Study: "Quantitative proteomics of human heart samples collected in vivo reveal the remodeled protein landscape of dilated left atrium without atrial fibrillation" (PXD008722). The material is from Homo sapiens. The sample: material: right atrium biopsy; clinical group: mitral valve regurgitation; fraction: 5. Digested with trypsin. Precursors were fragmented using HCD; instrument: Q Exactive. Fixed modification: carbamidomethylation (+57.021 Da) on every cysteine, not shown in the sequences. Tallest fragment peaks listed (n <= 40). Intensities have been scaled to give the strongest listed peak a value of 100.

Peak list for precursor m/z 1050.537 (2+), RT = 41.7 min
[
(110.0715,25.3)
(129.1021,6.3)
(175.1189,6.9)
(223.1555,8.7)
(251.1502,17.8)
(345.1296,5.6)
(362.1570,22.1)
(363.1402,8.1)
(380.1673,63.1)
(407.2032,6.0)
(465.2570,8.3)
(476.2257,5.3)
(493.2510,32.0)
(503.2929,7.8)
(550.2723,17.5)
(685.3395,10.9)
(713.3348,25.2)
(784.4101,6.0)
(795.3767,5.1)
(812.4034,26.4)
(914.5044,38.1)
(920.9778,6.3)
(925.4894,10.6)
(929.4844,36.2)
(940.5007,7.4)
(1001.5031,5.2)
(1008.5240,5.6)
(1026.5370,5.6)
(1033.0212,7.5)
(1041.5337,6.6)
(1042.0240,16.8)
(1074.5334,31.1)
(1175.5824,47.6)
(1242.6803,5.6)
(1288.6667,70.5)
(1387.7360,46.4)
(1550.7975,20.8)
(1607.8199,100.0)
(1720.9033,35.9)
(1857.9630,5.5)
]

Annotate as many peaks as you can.
110.0715  imm H
175.1189  y1
223.1555  internal HL-CO
251.1502  internal HL
362.1570  b3-H2O
363.1402  b3-NH3
380.1673  b3
465.2570  a4
476.2257  b4-NH3
493.2510  b4
503.2929  y5
550.2723  b5
685.3395  a6
713.3348  b6
784.4101  a7
795.3767  b7-NH3
812.4034  b7
914.5044  y9
920.9778  y17-NH3^2+
925.4894  b8
929.4844  y17^2+
1008.5240  b9-H2O
1026.5370  b9
1041.5337  parent-H2O^2+
1042.0240  parent-NH3^2+
1074.5334  y10
1175.5824  y11
1288.6667  y12
1387.7360  y13
1550.7975  y14
1607.8199  y15
1720.9033  y16
1857.9630  y17

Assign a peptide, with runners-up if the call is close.
NQHLGYVLTCPSNLGTGLR (0.99)

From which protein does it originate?
Creatine kinase M-type (CKM, P06732), residues 274 to 292.

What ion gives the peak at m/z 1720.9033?
The m/z 1720.9033 peak is y16, meaning the last 16 residues (LGYVLTCPSNLGTGLR), charge 1+.